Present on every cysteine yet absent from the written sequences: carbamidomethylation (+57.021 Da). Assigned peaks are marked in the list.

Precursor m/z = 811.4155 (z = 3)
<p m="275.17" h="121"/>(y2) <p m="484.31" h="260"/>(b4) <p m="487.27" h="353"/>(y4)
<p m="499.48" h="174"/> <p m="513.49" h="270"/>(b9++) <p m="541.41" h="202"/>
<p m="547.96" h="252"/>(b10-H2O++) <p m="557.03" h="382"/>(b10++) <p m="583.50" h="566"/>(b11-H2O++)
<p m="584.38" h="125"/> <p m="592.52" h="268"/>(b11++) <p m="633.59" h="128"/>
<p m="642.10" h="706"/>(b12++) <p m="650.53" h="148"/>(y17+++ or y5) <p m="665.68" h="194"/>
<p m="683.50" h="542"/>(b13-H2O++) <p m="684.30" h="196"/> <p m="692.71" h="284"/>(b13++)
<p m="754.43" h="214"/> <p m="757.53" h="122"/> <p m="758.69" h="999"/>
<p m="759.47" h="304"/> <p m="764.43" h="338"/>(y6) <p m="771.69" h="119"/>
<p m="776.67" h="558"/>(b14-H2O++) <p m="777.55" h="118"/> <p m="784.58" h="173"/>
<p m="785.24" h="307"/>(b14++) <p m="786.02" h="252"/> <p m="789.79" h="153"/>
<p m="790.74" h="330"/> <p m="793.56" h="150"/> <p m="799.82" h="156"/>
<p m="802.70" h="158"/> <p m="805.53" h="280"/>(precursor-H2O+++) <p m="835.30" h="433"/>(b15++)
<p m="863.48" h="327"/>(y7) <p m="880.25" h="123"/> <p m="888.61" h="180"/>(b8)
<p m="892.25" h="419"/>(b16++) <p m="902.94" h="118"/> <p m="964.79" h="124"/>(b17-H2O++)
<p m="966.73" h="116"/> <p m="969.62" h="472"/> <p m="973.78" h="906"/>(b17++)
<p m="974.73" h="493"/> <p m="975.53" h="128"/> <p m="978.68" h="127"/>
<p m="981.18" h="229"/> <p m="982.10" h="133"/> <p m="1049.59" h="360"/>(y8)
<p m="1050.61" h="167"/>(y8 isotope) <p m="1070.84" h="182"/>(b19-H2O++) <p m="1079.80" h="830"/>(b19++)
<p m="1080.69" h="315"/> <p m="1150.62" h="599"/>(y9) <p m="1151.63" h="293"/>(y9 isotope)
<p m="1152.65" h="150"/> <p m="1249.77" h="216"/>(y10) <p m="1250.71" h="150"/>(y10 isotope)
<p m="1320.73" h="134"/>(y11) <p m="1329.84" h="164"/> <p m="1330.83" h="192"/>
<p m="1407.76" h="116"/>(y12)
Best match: RVIDFLSGHSAVTWVNYPDQK
Probability: 99%
PTMs: none; Chemical formula: C111H166N30O32; Calculated mass: 2431.2284 Da; Precursor mass error: -1.5 ppm; Backbone bonds with an ion: 12 of 20; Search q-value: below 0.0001; Order not shown by the fragments: R1-D4, F5-G8, P18-D19, Q20-K21

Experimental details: Species sampled: Eubacterium limosum. Conditions of this sample: strain: ATCC 8486; material: cells; medium: defined medium with 50 mM proline betaine; treatment: growth substrate proline betaine. The enzyme used for digestion was trypsin. Recorded on Orbitrap Fusion. Fragment masses are of low resolution, good to about 0.5 m/z.